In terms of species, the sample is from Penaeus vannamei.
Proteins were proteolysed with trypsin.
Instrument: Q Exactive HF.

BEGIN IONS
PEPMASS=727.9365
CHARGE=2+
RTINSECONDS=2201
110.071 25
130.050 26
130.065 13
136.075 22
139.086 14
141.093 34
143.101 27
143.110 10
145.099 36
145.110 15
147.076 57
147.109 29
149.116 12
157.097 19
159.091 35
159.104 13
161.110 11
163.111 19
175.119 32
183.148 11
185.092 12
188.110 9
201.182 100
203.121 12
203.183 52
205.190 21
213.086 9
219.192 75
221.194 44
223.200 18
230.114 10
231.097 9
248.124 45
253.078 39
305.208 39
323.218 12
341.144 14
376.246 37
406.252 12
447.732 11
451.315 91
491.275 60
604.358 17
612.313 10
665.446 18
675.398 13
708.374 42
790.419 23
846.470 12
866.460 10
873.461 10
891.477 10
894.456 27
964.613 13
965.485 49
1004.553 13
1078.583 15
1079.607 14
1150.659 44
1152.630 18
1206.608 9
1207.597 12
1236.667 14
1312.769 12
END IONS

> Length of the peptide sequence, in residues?
Number of residues: 8.

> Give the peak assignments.
- y1, 451.315
- y3, 665.446
- y6, 964.613
- y7, 1079.607
- b1, 376.246
- b2, 491.275
- b3, 604.358
- b4, 675.398
- b5, 790.419
- b6, 891.477
- b7, 1004.553
- b6-H2O, 873.461

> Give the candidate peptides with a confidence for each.
(itraq8)-ADLADTLK(itraq8)
Assignment confidence: 99%